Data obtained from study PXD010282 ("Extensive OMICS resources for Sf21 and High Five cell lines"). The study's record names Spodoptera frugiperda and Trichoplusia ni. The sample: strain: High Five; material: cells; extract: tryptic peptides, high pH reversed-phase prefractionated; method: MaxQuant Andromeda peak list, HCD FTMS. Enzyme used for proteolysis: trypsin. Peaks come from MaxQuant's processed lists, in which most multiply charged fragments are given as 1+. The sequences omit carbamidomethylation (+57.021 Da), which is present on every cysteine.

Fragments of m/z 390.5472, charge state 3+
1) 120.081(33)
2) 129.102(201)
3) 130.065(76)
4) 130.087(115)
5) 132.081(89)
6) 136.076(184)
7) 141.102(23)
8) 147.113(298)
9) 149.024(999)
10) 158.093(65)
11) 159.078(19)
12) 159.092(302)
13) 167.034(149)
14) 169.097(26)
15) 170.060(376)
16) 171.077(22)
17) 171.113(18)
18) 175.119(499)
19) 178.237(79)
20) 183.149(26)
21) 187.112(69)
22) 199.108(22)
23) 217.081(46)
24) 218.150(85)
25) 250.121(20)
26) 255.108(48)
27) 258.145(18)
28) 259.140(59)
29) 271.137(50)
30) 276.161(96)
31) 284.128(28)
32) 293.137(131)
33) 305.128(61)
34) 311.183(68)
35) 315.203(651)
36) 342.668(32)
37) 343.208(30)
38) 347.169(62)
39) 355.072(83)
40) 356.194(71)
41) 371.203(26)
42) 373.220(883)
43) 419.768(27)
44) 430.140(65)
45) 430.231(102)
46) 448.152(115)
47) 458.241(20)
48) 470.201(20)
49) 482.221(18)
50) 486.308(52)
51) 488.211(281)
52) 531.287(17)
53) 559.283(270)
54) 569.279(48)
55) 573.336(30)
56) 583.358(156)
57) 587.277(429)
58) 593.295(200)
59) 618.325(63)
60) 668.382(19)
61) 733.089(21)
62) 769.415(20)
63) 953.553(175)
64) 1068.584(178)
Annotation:
175.12,y1
373.22,y3
187.11,y3(2+)
486.31,y4
583.36,y5
419.77,y7(2+)
953.55,y8
1068.58,y9
217.08,b2
488.21,b4
587.28,b5
342.67,b6(2+)
158.09,y1-NH3
259.14,y2-NH3
356.19,y3-NH3
470.20,b4-H2O
559.28,a5
371.20,int(DRV)
Candidate sequences:
1. TDDRVPLPTR (almost certain, 99%)
Error: -0.2 ppm | Matched intensity: 39% | Cleavages seen: 8 of 9 | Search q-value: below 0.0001 | Protein: Ataxin-10 (LOC113491816, A0A7E5V937) | Residues: 476-485 | Observed mass: 1168.620 Da